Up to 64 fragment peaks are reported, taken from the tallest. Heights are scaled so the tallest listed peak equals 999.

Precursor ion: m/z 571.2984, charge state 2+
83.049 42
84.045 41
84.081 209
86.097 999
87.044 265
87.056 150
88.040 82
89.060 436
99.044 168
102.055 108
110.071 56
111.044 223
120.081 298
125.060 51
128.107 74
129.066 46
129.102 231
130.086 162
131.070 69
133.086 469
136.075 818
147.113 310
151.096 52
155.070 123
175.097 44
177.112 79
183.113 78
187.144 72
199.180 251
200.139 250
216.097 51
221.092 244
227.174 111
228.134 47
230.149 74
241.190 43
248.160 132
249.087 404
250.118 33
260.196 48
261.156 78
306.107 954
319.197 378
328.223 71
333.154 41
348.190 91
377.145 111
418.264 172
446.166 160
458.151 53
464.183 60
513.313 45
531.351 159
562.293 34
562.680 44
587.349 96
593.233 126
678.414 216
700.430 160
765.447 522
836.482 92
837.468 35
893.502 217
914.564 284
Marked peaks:
84.081	imm(K-NH3)
86.097	imm(L/I)
120.081	imm(F)
129.066	int(GA)
129.102	y1-H2O
130.086	y1-NH3
136.075	imm(Y)
147.113	y1
216.097	int(GAS)
221.092	a2
230.149	y2-H2O
248.160	y2
249.087	b2
306.107	b3
319.197	y3
348.190	int(SFL)
377.145	b4
418.264	y4
446.166	b5-H2O
464.183	b5
531.351	y5
562.293	precursor-H2O++
593.233	b6-H2O
678.414	y6
765.447	y7
836.482	y8
893.502	y9
Possible identities:
#1 [Formyl]-GYGASFLVATK	90%
Mods: formylation on the N-terminus
Elemental formula: C53H80N12O16
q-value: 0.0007
Protein match: N-acetylmuramoyl-L-alanine amidase (SAMN05444388_10255, A0A1M6XRN2)
Observed mass: 1140.582 Da

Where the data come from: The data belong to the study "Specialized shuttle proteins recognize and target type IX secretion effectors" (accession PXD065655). Sample organism: Flavobacterium johnsoniae. Experimental condition: strain: CJ1827 (streptomycin-resistant derivative of ATCC 17061); material: cell lysate; medium: Casitone Yeast Extract (CYE); extract: anti-GFP co-immunoprecipitation after DSSO cross-linking. Proteolysis: trypsin. Run on Q Exactive Plus. Fragment m/z values are singly charged equivalents where a charge could be assigned, and as recorded otherwise.